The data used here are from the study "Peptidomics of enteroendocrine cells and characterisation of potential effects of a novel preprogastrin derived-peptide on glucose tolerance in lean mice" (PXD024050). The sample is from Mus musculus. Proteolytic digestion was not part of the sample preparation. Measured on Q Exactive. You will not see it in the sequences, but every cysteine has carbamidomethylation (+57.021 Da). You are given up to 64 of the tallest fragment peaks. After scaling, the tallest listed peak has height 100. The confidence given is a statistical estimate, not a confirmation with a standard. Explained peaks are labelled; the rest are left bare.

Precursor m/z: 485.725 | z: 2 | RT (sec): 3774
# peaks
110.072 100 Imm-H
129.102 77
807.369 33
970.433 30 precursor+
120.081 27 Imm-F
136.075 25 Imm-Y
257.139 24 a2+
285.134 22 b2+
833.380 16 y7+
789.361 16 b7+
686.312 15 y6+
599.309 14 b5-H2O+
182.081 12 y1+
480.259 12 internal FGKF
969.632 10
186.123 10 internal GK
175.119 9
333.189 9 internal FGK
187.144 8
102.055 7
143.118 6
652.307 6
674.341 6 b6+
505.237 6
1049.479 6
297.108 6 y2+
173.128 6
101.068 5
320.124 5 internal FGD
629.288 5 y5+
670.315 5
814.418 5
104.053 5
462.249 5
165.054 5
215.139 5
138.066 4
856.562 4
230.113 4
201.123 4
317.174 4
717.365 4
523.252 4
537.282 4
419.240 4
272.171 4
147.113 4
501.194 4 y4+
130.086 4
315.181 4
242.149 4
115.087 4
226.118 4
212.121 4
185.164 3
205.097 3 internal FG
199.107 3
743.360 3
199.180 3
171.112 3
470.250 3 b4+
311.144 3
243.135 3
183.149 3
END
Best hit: HFGKFGDY (0.99)
Modifications: none
Molecular formula: C47H59N11O12
Calculated monoisotopic mass: 969.4345 Da
Explained intensity: 55%
Cleavages seen: 6 of 7
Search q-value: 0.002
Precursor neutral mass: 969.435 Da
Order not shown by the fragments: F5-G6